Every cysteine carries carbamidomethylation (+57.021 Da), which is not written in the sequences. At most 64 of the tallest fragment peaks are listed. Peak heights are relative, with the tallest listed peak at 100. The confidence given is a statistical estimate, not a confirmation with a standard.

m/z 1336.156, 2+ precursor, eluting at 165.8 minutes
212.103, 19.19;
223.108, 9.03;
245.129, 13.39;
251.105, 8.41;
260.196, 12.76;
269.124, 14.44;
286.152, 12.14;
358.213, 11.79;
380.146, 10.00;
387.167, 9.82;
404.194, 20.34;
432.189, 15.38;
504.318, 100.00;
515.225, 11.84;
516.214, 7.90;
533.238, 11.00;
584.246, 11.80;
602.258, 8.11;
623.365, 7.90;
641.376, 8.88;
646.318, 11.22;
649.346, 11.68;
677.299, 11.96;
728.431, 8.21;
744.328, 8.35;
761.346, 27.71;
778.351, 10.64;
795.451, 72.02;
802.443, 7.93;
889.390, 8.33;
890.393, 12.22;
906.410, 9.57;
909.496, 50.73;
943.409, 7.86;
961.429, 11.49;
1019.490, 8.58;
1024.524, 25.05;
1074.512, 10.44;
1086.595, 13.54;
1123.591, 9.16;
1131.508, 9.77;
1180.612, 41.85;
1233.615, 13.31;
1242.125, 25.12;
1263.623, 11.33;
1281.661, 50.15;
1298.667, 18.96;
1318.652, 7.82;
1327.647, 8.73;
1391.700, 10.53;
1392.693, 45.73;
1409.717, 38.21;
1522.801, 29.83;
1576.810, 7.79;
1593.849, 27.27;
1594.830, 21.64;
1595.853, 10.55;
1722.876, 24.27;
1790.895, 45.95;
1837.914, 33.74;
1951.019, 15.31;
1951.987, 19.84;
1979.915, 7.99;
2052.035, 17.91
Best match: STPNGYTLDEAIQTGVDNPGHPFIK
Assignment confidence: confident, 99%
Close rivals: none
Modifications: none
Monoisotopic mass: 2670.2926 Da
Intensity explained: 65%
Bonds covered: 16 of 24
Protein: Creatine kinase U-type, mitochondrial (ckmt1, Q7ZUN7)
Position in protein: 80-104
Precursor neutral mass: 2670.297 Da
Order not fixed by the main ion series: S1-T2, P3-Y6, T7-L8, P19-G20, P22-F23, I24-K25
Annotation: 260.196 (y2+); 504.318 (y4+); 641.376 (y5+); 795.451 (y7+); 909.496 (y8+); 1024.524 (y9+); 1123.591 (y10+); 1180.612 (y11+); 1281.661 (y12+); 1409.717 (y13+); 1522.801 (y14+); 1593.849 (y15+); 1722.876 (y16+); 1837.914 (y17+); 2052.035 (y19+); 1242.125 (y23++); 1391.700 (y13-H2O+); 1392.693 (y13-NH3+); 1576.810 (y15-NH3+); 1233.615 (y23-NH3++); 602.258 (b6-H2O+); 1131.508 (b11-H2O+); 1327.647 (p-NH3++); 212.103 (internal PN); 245.129 (internal PF); 269.124 (internal PNG); 358.213 (internal PFI); 432.189 (internal PNGY); 533.238 (internal PNGYT); 646.318 (internal PNGYTL); 649.346 (internal PGHPFI)

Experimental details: The sample derives from Danio rerio. Sample conditions: material: whole brain homogenate. Protease used: trypsin. These spectra were measured on Q Exactive.